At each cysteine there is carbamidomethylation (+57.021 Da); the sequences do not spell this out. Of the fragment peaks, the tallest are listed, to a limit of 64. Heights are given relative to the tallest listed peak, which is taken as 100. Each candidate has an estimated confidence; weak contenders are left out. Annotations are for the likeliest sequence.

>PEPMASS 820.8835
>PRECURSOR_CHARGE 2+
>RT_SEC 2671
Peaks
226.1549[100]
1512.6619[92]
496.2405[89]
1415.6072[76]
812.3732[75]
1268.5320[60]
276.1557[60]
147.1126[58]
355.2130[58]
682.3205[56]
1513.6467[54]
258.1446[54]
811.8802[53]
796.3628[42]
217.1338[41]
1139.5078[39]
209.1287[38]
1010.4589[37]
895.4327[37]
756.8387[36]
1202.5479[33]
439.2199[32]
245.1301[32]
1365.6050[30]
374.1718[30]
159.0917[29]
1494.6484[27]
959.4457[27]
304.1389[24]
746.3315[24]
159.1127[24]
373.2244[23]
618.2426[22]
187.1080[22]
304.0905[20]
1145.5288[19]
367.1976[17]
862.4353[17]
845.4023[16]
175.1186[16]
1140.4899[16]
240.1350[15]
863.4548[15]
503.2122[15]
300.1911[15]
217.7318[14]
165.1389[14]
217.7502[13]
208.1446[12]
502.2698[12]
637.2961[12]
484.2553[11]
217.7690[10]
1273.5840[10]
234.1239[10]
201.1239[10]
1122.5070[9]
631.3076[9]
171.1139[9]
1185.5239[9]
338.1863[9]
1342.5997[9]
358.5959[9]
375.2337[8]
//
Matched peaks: 147.1126 y1 +K, 276.1557 y2 +E, 439.2199 y3 +Y, 496.2405 y4 +G, 682.3205 y5 +W, 796.3628 y6 +N, 895.4327 y7 +V, 1010.4589 y8 +D, 1139.5078 y9 +E, 1268.5320 y10 +E, 1415.6072 y11 +F, 1512.6619 y12 +P, 756.8387 y12++, 226.1549 b2 +KP, 373.2244 b3 +F, 502.2698 b4 +E, 631.3076 b5 +E, 746.3315 b6 +D, 845.4023 b7 +V, 959.4457 b8 +N, 1145.5288 b9 +W, 1202.5479 b10 +G, 1365.6050 b11 +Y, 1494.6484 b12 +E, 258.1446 y2-H2O, 208.1446 b2-H2O, 209.1287 b2-NH3, 355.2130 b3-H2O, 484.2553 b4-H2O, 1185.5239 b10-NH3, 811.8802 precursor-H2O++, 812.3732 precursor-NH3++, 217.1338 int(PF-CO), 245.1301 int(PF), 374.1718 int(PFE), 503.2122 int(PFEE), 618.2426 int(PFEED), 159.0917 imm(W)
Best hit: KPFEEDVNWGYEK - 0.99
Mods: none | Theoretical neutral mass: 1639.7518 Da | Precursor error: +0.4 ppm | Explained intensity: 79% | Cleavages seen: 12 of 12 | Source protein: Secretogranin-1 (CHGB, P23389) | Taxon: Bos taurus | Neutral mass: 1639.752 Da

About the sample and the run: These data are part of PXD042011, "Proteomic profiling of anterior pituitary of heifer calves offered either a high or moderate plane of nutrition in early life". Sample from Bos taurus. Conditions of this sample: material: anterior pituitary; time: 21 weeks of age. Proteolysis was carried out with trypsin. Data were collected with HCD fragmentation on Q Exactive HF.